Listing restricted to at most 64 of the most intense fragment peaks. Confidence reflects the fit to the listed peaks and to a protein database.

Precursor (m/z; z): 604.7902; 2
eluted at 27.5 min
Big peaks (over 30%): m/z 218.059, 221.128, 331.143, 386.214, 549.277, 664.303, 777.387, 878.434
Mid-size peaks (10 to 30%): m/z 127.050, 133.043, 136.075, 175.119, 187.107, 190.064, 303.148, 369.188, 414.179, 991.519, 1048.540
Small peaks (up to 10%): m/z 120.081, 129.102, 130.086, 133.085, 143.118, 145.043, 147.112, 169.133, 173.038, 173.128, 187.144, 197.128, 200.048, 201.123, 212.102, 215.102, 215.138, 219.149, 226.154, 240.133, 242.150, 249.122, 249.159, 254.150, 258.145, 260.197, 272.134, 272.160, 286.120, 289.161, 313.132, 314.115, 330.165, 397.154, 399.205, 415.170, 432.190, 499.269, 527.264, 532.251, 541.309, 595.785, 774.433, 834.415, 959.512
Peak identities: 175.119 -> y1 +R | 289.161 -> y2 +N | 386.214 -> y3 +P | 549.277 -> y4 +Y | 664.303 -> y5 +D | 777.387 -> y6 +I | 878.434 -> y7 +T | 991.519 -> y8 +L | 1048.540 -> y9 +G | 218.059 -> b2 +C(cam)G | 331.143 -> b3 +L | 432.190 -> b4 +T | 272.134 -> y2-NH3 | 369.188 -> y3-NH3 | 532.251 -> y4-NH3 | 200.048 -> b2-H2O | 313.132 -> b3-H2O | 414.179 -> b4-H2O | 527.264 -> b5-H2O | 133.043 -> a1 | 190.064 -> a2 | 303.148 -> a3 | 595.785 -> parent-H2O++ | 187.144 -> LT-CO internal | 197.128 -> LT-H2O internal | 212.102 -> PN internal | 215.138 -> LT internal | 254.150 -> GLT-H2O internal | 272.160 -> GLT internal | 330.165 -> TID internal | 136.075 -> Imm-Y
Interpretation: C(cam)GLTIDYPNR - 99%
Modifications: carbamidomethylation on C1
Formula: C51H81N15O17S
Explained intensity: 75%
Bonds covered: 9 of 9
Source protein: Low-density lipoprotein receptor-related protein 2 (LRP2, P98164)
Protein positions: 1601-1610
Taxon: Homo sapiens
Observed mass: 1207.566 Da
Stretches of unproven order: none

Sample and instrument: Biological source: Homo sapiens. Urine ultrafiltration separating proteins (retentate, digested) from endogenous peptides (filtrate); each fractionated into pooled fractions (3-5, 6, 7-9); LC-MS/MS on Q Exactive, duplicate injections. The sample: material: urine; clinical group: healthy; extract: protein fraction (ultrafiltration retentate, digested); fraction: fraction 3-5; method: LC-MS/MS, Q Exactive. Fragmentation | HCD.